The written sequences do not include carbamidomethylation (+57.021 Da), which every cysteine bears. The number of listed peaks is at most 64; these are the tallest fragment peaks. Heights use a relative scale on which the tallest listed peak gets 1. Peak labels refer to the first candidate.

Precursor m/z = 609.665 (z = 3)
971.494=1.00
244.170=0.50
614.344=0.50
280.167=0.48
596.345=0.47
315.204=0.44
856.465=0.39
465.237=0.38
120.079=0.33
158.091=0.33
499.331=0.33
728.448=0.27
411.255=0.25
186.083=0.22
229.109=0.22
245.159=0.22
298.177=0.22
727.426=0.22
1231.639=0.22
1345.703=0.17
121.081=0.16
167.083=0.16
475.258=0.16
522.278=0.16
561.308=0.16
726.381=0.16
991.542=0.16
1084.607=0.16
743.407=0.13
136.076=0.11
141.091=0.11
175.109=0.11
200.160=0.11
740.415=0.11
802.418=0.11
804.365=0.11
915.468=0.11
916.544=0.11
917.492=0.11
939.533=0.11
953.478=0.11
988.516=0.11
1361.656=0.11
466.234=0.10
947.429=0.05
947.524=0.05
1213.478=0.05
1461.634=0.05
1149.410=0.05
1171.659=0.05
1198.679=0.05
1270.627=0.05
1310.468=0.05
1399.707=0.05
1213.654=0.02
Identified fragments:
  120.079 F immonium
  158.091 a2
  244.170 y2
  298.177 y3-NH3
  315.204 y3
  411.255 y4-NH3
  465.237 b5-H2O
  466.234 b5-NH3
  499.331 y5
  596.345 b6
  614.344 y6
  726.381 b7-NH3
  727.426 y7
  743.407 b7
  856.465 y8
  953.478 y9-H2O
  971.494 y9
  1084.607 y10
  1213.654 b11
  1231.639 y11
  1399.707 b13
Putative peptide: NAPSIIFIDELDAIAPK
P(correct): 0.99
Modified residues: none; Chemical formula: C84H135N19O26; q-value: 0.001; Precursor neutral mass: 1825.973 Da; Residues whose order the peaks leave open: N1-I6, P16-K17

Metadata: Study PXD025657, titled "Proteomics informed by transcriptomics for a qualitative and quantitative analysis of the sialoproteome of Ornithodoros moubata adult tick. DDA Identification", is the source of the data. The sample analysed here came from Ornithodoros moubata. Saliva of adult Ornithodoros moubata ticks was analysed separately for females and males to characterise the salivary proteome. Three biological replicate saliva pools per sex were run by label-free DDA LC-MS/MS. Recorded for this sample: material: saliva; time: adult. Proteolysis: trypsin. Note that the instrument was TripleTOF 6600.